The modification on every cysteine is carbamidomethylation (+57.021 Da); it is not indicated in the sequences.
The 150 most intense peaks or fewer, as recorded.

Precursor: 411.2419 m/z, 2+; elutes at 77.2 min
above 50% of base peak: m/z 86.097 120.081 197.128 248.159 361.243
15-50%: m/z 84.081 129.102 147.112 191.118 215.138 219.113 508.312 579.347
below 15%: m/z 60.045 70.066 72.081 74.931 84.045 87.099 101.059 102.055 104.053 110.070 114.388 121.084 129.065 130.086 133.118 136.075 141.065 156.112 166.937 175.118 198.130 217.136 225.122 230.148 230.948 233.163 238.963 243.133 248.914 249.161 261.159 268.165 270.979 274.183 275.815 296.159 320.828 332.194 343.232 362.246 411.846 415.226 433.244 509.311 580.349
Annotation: y(1) at 147.112, y(2) at 248.159, y(3) at 361.243, y(4) at 508.312, y(5) at 579.347, b(2) at 243.133, y(1)-H2O at 129.102, y(1)-NH3 at 130.086, y(2)-H2O at 230.148, y(3)-H2O at 343.232, b(2)-H2O at 225.122, b(3)-H2O at 296.159, a(1) at 102.055, a(2) at 215.138, int. AF-CO at 191.118, int. AF at 219.113, int. FL-CO at 233.163, int. FL at 261.159, int. LAF at 332.194, int. AFLT at 433.244, Imm-E-H2O at 84.045, Imm-K-NH3 at 84.081, Imm-L/I at 86.097, Imm-F at 120.081, Imm-L/I+i at 87.099, Imm-F+i at 121.084, y(2)+i at 249.161, y(3)+i at 362.246, y(4)+i at 509.311, y(5)+i at 580.349
Proposed peptide: ELAFLTK [almost certain]
Modifications: none; Chemical formula: C39H64N8O11; Calculated mass: 820.4695 Da; Source protein: DNA gyrase subunit B (gyrB, A0ABN3ZGD7); Residues: 195-201; Species: Bacillus atrophaeus; Observed mass: 820.469 Da; Order not fixed by the main ion series: E1-L2

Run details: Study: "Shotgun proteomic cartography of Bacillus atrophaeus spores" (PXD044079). The material is from Bacillus atrophaeus ATCC 9372. Sample conditions: strain: ATCC 9372; material: spores; extract: SDS-PAGE single band, trypsin digest. The protein sample was treated with trypsin for digestion. Data were collected on Q Exactive HF.